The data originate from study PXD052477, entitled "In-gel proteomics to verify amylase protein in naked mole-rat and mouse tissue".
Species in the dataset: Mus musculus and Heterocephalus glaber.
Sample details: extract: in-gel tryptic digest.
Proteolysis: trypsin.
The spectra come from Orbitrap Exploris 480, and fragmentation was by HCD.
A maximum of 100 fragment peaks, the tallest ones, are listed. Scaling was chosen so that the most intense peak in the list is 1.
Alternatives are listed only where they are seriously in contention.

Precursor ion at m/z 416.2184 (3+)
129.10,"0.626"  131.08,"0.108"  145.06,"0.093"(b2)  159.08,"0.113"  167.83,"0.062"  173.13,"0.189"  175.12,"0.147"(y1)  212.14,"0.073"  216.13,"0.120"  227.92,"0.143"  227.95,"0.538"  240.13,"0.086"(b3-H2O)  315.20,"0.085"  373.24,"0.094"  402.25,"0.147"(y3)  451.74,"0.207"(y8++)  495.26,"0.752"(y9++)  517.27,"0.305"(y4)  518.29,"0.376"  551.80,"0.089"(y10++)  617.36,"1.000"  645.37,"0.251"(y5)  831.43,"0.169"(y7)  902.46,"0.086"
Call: GSLSAGEKDQVR
Confidence: high
Modifications: none
Formula: C50H87N17O20
Precursor error: +1.6 ppm
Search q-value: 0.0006
Order not shown by the fragments: G1-S2, G6-E7, Q10-V11